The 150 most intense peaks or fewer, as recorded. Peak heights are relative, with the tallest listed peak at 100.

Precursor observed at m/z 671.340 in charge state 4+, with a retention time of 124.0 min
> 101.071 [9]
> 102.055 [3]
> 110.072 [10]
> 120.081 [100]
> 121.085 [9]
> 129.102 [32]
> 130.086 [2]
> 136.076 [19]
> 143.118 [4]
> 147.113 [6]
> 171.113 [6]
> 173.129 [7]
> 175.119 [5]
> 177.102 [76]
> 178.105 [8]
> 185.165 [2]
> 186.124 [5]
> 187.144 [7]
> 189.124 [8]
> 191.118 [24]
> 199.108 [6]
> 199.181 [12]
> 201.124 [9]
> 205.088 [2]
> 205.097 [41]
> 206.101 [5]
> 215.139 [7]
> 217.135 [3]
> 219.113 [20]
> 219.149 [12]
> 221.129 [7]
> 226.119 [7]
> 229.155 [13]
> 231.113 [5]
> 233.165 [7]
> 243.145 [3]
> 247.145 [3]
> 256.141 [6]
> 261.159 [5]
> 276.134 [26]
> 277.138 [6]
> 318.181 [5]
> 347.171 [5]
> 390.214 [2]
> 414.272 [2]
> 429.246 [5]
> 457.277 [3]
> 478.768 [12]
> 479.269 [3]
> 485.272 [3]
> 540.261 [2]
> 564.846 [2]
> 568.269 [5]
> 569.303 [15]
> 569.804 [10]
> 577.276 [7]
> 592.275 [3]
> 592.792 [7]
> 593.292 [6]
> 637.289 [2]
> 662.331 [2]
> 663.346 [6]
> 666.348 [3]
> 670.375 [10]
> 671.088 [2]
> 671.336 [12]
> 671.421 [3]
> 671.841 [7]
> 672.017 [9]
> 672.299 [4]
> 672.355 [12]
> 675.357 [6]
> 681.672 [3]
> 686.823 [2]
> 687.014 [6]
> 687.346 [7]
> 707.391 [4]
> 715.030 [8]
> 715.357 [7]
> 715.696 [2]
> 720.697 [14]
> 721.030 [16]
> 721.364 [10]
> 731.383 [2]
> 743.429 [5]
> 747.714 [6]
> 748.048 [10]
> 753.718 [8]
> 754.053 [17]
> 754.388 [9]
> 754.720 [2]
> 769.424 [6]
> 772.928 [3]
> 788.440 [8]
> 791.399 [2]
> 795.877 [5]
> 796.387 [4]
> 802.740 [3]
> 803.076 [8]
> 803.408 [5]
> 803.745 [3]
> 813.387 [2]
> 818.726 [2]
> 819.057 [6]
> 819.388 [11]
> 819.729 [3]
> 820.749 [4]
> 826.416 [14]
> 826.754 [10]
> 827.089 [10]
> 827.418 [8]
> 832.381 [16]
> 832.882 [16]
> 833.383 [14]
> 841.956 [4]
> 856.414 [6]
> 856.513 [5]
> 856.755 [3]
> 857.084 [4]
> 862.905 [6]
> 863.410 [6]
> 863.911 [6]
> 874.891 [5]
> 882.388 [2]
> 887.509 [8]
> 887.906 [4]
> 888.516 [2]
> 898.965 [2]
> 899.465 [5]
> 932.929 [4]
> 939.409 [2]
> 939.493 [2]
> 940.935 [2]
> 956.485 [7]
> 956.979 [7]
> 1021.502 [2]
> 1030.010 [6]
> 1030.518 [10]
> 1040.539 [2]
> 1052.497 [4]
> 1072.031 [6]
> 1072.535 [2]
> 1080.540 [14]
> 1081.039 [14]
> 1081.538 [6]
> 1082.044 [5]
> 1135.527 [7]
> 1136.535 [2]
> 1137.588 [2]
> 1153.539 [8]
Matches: {"GFAFVTFDDHDSVDKIVIQKYHT": 0.90}
PTMs: none
Intensity explained: 38%
Bond coverage: 7 of 22
Order not shown by the fragments: G1-F2, V5-T6, F7-D8, H10-I18, Q19-T23
Fragment annotation:
226.119: y5+++
841.956: y14++
899.465: y15++
1030.518: y17++
754.053: y19+++
803.076: y20+++
205.097: b2
276.134: b3
102.055: y1-H2O
707.391: y12-NH3++
1021.502: y17-H2O++
1072.031: y18-H2O++
832.381: b15-H2O++
177.102: a2
671.336: p++++
318.181: internal AFV
101.071: Q immonium
110.072: H immonium
120.081: F immonium
136.076: Y immonium
121.085: F immonium M+1
178.105: a2 M+1
206.101: b2 M+1
277.138: b3 M+1
754.388: y19+++ M+1
754.720: y19+++ M+2
803.408: y20+++ M+1
803.745: y20+++ M+2
832.882: b15-H2O++ M+1
833.383: b15-H2O++ M+2
1072.535: y18-H2O++ M+1

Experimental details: The sample originates from Homo sapiens. Sample conditions: strain: K562; material: nuclear fraction; extract: total protein; method: nanoLC-MS/MS Q Exactive Plus, data-dependent. Dissociation method: HCD.